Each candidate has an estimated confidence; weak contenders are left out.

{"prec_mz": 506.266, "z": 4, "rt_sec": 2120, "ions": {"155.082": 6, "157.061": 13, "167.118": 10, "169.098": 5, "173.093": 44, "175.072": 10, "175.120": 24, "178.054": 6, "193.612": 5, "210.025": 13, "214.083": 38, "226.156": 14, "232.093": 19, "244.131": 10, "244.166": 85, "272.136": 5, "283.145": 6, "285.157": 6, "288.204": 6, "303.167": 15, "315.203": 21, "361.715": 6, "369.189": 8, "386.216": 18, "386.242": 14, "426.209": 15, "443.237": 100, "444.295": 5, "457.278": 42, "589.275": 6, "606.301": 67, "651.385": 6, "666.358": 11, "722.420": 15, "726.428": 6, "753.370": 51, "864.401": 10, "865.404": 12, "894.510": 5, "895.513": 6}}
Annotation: 155.082 (b2-H2O), 157.061 (int SS-H2O), 169.098 (int AP), 173.093 (b2), 175.072 (int SS), 175.120 (y1), 193.612 (y3^2), 214.083 (int SSG-H2O), 226.156 (int PK), 232.093 (int SSG), 244.131 (b3), 272.136 (y2-NH3), 285.157 (int KSS-H2O), 303.167 (int KSS), 369.189 (y3-NH3), 386.216 (y3), 426.209 (y4-NH3), 443.237 (y4), 589.275 (y5-NH3), 606.301 (y5), 753.370 (y6), 864.401 (y7-H2O)
Leading candidate: TAAKAAAPKSSGVEFYGPNR
How sure: fairly high, 90%
PTMs: none | Cleavages seen: 7 of 19 | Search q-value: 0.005

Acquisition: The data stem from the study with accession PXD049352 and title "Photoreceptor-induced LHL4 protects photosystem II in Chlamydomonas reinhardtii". Species sampled: Chlamydomonas reinhardtii. The protein sample was treated with trypsin for digestion. The instrument was Orbitrap Exploris 480.